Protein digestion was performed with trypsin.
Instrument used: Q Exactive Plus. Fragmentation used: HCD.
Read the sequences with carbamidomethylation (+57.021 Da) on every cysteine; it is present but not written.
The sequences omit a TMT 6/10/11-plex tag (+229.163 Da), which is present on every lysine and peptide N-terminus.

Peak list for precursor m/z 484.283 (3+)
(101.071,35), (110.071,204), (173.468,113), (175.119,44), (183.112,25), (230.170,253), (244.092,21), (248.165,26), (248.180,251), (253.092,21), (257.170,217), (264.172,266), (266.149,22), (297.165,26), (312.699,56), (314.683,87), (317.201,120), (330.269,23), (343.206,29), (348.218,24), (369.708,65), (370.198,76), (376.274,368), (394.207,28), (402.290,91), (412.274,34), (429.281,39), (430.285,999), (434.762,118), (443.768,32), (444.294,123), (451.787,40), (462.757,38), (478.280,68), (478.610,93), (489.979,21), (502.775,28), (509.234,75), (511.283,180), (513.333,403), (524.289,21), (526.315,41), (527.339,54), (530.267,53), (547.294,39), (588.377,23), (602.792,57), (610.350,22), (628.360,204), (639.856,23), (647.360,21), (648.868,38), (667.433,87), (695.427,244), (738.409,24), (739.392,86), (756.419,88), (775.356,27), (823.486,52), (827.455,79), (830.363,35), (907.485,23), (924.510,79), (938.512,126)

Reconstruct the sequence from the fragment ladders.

The precursor has m/z 484.283 and charge 3+, which gives a neutral mass of 1449.827 Da.

Stepping through the y ions from the C-terminus, beginning from water plus a proton (19.018):
y1 376.274: +357.256 = K(+229.16)
y2 513.333: +137.059 = H
y3 628.360: +115.027 = D
y4 756.419: +128.059 = Q
y5 827.455: +71.036 = A
y6 924.510: +97.055 = P
Step from the last y ion to MH+: 526.32 = a stretch that the mass alone does not identify

Stepping through the b ions from the N-terminus, beginning from a proton (1.007):
b1 317.201: +316.194 = S with the terminal +229.16
b2 430.285: +113.084 = L/I
b3 527.339: +97.054 = P
b5 695.427: +168.088 = a gap, perhaps A + P
b6 823.486: +128.059 = Q
b7 938.512: +115.026 = D
From the last b ion to the whole peptide (MH+ - H2O): 494.31 = a gap, perhaps H + K(+229.16)

For the matched peptide, SLPPAQDHK, the calculated mass is 1449.835 Da. Caveat: nothing in these steps tells L from I.

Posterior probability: 0.99
Ions assigned:
m/z 101.071: immonium Q
m/z 110.071: immonium H
m/z 230.170: intact tag
m/z 244.092: int. QD
m/z 253.092: int. DH
m/z 257.170: y(2)++
m/z 266.149: int. PPA
m/z 314.683: y(3)++
m/z 317.201: b(1)
m/z 369.708: y(4)-H2O++
m/z 370.198: y(4)-NH3++
m/z 376.274: y(1)
m/z 394.207: int. PPAQ
m/z 402.290: a(2)
m/z 412.274: b(2)-H2O
m/z 430.285: b(2)
m/z 462.757: y(6)++
m/z 478.280: parent-H2O+++
m/z 478.610: parent-NH3+++
m/z 502.775: y(7)-NH3++
m/z 509.234: int. PPAQD
m/z 511.283: y(7)++
m/z 513.333: y(2)
m/z 527.339: b(3)
m/z 610.350: y(3)-H2O
m/z 628.360: y(3)
m/z 667.433: a(5)
m/z 695.427: b(5)
m/z 738.409: y(4)-H2O
m/z 739.392: y(4)-NH3
m/z 756.419: y(4)
m/z 823.486: b(6)
m/z 827.455: y(5)
m/z 907.485: y(6)-NH3
m/z 924.510: y(6)
m/z 938.512: b(7)